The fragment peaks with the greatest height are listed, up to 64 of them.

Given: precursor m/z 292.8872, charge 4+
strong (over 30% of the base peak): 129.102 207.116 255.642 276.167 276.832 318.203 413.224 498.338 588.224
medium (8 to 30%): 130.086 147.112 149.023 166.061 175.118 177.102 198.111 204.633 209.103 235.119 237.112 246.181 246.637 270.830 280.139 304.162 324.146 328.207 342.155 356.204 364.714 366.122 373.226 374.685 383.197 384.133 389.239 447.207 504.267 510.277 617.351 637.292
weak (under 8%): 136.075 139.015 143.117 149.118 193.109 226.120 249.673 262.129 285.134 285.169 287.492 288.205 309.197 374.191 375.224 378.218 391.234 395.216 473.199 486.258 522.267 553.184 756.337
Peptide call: AGFHMDPHTR - 99%
Chemical formula: C50H73N17O14S
Precursor error: -4.0 ppm
Bonds covered: 7 of 9
Labelled peaks: 175.118 [y1] | 276.167 [y2] | 413.224 [y3] | 207.116 [y3++] | 510.277 [y4] | 255.642 [y4++] | 209.103 [y5+++] | 756.337 [y6] | 447.207 [y7++] | 395.216 [y3-H2O] | 198.111 [y3-H2O++] | 246.637 [y4-H2O++] | 342.155 [internal GFH] | 384.133 [internal HMD] | 473.199 [internal GFHM]

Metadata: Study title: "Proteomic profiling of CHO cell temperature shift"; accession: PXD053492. The analysed material came from Cricetulus griseus. Protein digestion was performed with trypsin. MS instrument: Orbitrap Eclipse | fragmentation: HCD.